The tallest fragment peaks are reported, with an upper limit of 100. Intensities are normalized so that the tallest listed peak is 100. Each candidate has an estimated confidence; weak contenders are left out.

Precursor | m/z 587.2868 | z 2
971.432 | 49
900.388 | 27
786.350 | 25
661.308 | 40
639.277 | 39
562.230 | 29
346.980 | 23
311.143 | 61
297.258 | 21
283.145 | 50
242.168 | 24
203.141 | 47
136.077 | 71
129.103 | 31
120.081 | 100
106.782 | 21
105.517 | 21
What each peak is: 203.141 (y2 +IA) | 311.143 (b2 +YF) | 639.277 (b5 +VDN) | 786.350 (b6 +F) | 900.388 (b7 +N) | 971.432 (b8 +A) | 283.145 (a2) | 120.081 (imm. F) | 136.077 (imm. Y)
Match: YFVDNFNAIA [confident, 99%]
PTMs: none | Monoisotopic mass: 1172.5502 Da | Precursor mass error: +7.5 ppm | Matched intensity: 69% | Cleavages seen: 5 of 9 | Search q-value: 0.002 | Measured neutral mass: 1172.559 Da

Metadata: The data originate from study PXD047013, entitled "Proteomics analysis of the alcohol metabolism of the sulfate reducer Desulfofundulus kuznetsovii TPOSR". Species sampled: Desulfofundulus sp. TPOSR. Sample conditions: strain: TPOSR (DSM 110707); genome: GCF_011393055.1; material: cells; treatment: lactate (20 mM) as electron donor; time: mid-exponential phase. Peptides were generated by digestion with trypsin. Run on Orbitrap Exploris 480, fragmented with HCD.